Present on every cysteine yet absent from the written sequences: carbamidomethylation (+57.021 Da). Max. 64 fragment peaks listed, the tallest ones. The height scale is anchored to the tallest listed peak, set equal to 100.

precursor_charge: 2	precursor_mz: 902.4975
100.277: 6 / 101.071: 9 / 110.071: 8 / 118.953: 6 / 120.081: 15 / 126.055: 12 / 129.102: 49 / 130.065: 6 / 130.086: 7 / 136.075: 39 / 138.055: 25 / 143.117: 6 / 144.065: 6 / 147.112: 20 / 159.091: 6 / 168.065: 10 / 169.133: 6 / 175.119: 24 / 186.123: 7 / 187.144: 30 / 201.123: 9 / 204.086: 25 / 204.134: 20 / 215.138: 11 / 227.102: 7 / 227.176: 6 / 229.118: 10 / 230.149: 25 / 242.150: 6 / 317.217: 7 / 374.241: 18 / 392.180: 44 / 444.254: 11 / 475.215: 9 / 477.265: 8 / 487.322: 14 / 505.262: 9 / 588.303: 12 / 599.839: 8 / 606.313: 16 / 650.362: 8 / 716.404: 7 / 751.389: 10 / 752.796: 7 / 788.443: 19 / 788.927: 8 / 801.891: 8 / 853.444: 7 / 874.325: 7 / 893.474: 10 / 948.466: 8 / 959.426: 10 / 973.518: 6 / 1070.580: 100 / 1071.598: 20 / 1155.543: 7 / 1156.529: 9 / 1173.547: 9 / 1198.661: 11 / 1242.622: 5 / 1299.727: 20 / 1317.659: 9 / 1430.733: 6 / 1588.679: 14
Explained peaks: y1 +K (147.112), y2 +G (204.134), y3 +L (317.217), y4 +G (374.241), y5 +I (487.322), y7 +ND (716.404), y10 +SGL (973.518), y11 +P (1070.580), y12 +K (1198.661), y12(2+) (599.839), y13 +T (1299.727), y13(2+) (650.362), y15(2+) +YL (788.443), b2 +LD (229.118), b3 +Y (392.180), b4 +L (505.262), b5 +T (606.313), b12 (1317.659), b13 +I (1430.733), y1-H2O (129.102), y1-NH3 (130.086), y2-H2O (186.123), b5-H2O (588.303), a2 (201.123), parent-H2O(2+) (893.474), internal LT-CO (187.144), internal LT (215.138), internal TK (230.149), immonium Y (136.075)
Call: LDYLTKPSGLNDIGLGK
Probability correct: 0.99
Other candidates: none in contention
PTMs: none
Mass error: +1.5 ppm
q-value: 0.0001
Residues whose order the peaks leave open: L1-D2, S8-L10, N11-D12

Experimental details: Origin (species): Marchantia polymorpha. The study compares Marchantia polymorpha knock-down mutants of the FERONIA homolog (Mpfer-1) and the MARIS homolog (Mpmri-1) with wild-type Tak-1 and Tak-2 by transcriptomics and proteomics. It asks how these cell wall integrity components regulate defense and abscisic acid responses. The sample: run type: fraction series; material: thallus with rhizoids; pooled conditions: Tak-1, Tak-2, Mpfer-1, Mpmri-1; extract: strong cation exchange fractionation; fraction: SCX fraction 7. Proteins were subjected to digestion with trypsin. Fragmentation was carried out by HCD, with Q Exactive Plus as the instrument.